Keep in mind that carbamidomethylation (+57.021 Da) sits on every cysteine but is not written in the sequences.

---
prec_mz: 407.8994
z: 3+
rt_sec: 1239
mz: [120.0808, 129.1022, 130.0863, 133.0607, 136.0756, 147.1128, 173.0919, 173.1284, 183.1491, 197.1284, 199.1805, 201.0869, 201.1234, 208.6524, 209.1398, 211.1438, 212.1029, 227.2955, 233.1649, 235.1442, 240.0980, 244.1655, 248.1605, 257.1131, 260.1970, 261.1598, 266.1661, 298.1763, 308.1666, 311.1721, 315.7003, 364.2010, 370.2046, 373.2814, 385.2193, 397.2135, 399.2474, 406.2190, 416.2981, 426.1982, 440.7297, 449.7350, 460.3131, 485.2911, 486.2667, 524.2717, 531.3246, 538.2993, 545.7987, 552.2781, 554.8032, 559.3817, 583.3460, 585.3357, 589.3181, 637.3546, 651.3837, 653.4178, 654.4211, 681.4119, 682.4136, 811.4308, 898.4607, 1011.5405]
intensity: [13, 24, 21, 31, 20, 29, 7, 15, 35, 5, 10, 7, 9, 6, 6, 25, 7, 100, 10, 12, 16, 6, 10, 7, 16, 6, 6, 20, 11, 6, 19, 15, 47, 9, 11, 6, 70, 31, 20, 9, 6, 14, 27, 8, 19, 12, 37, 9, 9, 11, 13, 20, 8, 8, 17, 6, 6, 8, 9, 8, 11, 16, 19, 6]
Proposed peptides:
  IPLSPEVTHTK, 99%
Mods: none
Formula: C55H92N14O17
Mass error: -0.1 ppm
Matched intensity: 37%
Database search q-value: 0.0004
Species: Homo sapiens
Neutral mass: 1220.676 Da
Fragment assignments: 129.10 = y1-H2O, 130.09 = y1-NH3, 147.11 = y1, 183.15 = a2, 211.14 = b2, 248.16 = y2, 298.18 = internal PLS, 370.20 = y10^3, 385.22 = y3, 397.21 = y7-H2O^2, 406.22 = y7^2, 440.73 = y8-H2O^2, 449.74 = y8^2, 486.27 = y4, 524.27 = internal PLSPE, 545.80 = y10-H2O^2, 554.80 = y10^2, 585.34 = y5, 637.35 = b6, 811.43 = y7, 898.46 = y8, 1011.54 = y9

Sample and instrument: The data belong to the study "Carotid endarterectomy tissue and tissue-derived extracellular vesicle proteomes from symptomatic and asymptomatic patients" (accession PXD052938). The sample comes from Homo sapiens. For digestion, trypsin was used. The instrument was Orbitrap Exploris 480, and the fragmentation method was HCD.